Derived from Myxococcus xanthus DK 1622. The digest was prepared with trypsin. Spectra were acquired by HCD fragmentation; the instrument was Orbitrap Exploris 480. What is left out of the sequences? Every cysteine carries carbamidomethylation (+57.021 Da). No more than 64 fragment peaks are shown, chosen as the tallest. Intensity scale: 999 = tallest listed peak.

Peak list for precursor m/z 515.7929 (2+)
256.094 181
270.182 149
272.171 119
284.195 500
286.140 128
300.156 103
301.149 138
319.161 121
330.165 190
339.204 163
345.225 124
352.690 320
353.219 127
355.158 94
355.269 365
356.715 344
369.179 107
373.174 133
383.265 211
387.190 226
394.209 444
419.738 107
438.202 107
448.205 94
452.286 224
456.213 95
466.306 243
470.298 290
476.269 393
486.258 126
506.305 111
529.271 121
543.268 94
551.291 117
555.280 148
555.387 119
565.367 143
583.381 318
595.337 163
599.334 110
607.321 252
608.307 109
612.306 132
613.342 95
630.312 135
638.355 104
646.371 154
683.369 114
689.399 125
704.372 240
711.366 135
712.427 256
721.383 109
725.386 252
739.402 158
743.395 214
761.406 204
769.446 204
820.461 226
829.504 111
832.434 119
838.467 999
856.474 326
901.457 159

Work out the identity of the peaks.
b9-H2O: 838.467
b3: 284.195
a4: 355.269
b9: 856.474
b6: 583.381
b5: 470.298
b7: 712.427
internal SLEG: 387.190
b5-H2O: 452.286
b4: 383.265
b8: 769.446
internal SLE: 330.165
internal LGV: 270.182
b6-H2O: 565.367
y4-H2O: 301.149
y7-H2O: 630.312
internal EGSV: 373.174
y4: 319.161
a6: 555.387
internal LEG: 300.156
y5: 448.205

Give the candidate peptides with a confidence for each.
{"LLGVSLEGSVG": "99%"}

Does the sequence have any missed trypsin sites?
No site was missed.

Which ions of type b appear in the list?
b3, b4, b5, b6, b7, b8 and b9.

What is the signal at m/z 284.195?
It is b3 at m/z 284.195: the first 3 residues (LLG), charge 1+.

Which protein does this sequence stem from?
FeS assembly protein SufB (sufB, Q1DD60), residues 468 to 478.